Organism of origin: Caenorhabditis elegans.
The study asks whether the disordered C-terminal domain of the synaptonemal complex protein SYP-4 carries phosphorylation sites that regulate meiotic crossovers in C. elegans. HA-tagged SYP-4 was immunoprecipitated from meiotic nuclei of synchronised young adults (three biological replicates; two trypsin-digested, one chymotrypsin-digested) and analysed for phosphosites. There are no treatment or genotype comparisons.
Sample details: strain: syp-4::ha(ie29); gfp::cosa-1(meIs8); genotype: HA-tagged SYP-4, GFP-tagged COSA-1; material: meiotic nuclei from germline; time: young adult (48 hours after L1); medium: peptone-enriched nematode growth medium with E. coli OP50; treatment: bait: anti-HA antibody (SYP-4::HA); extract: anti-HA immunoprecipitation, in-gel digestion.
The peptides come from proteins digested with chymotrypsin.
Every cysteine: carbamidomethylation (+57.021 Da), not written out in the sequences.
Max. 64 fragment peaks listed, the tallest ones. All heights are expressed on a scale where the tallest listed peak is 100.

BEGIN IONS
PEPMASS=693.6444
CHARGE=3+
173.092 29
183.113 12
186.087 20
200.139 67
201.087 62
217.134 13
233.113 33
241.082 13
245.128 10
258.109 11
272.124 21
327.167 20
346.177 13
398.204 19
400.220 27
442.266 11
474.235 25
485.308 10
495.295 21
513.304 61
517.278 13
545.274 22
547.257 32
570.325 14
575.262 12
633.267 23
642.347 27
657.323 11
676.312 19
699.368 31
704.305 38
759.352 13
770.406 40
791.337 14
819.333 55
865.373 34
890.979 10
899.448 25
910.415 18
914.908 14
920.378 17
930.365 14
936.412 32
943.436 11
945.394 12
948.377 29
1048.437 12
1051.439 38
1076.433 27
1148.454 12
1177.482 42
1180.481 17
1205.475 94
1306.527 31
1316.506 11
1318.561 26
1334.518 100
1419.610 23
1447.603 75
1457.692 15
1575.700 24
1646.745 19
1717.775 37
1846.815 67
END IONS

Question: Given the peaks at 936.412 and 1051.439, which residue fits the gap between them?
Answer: The peaks are 115.027 apart, matching aspartate (D) with residue mass 115.027.

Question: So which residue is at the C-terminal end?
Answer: Aspartate, written D.

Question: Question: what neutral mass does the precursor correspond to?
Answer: In daltons, 2077.911, from (m/z − 1.00728) × 3.

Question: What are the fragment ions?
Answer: 233.113 (y2 +VD); 865.373 (y7); 936.412 (y8 +A); 1051.439 (y9 +D); 1180.481 (y10 +E); 201.087 (b2 +AE); 272.124 (b3 +A); 400.220 (b4 +K); 513.304 (b5 +I); 642.347 (b6 +E); 699.368 (b7 +G); 770.406 (b8 +A); 899.448 (b9 +E); 1457.692 (b14); 1717.775 (b16 +ME); 1846.815 (b17 +E); 495.295 (b5-H2O); 914.908 (b17-H2O 2+); 173.092 (a2); 485.308 (a5); 258.109 (internal EGA); 442.266 (internal EAKI)

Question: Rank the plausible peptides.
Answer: AEAKIEGAEEDASRMEEVD, confident, 99%

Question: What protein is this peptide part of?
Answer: Heat shock protein 90 (hsp-90, Q18688), residues 684 to 702.